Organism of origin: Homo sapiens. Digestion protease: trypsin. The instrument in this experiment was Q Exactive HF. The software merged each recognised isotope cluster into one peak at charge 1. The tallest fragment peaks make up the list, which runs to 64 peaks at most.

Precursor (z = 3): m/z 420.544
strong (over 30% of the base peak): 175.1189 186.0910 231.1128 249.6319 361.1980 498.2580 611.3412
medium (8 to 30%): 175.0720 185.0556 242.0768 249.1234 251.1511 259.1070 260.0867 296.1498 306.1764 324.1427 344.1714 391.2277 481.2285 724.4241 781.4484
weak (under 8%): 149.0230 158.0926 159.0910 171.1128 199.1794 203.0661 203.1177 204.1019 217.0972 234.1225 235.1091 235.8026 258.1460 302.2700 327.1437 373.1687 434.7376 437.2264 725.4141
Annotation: 158.0926 y1-17 | 159.0910 W immonium | 171.1128 internal GL | 175.0720 internal DS-28 | 175.1189 y1 | 185.0556 internal DS-18 | 203.0661 internal DS | 242.0768 internal DSG-18 | 249.1234 a2 | 249.6319 y3^2 | 251.1511 internal LH | 258.1460 internal SGL | 259.1070 b2-18 | 260.0867 internal DSG | 296.1498 internal HW-28 | 306.1764 y4^2 | 324.1427 internal HW | 344.1714 y2-17 | 361.1980 y2 | 373.1687 internal DSGL | 391.2277 y6^2 | 434.7376 y7^2 | 437.2264 internal LHW | 481.2285 y3-17 | 498.2580 y3 | 611.3412 y4 | 724.4241 y5 | 781.4484 y6
Best hit: EFDSGLLHWR
Certainty: 99%
PTMs: none
Intensity explained: 76%
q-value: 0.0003
Protein: AT-rich interactive domain-containing protein 1A (ARID1A, O14497)
Position in protein: 1836-1845
Organism: Homo sapiens
Precursor neutral mass: 1258.610 Da
Order not shown by the fragments: E1-D3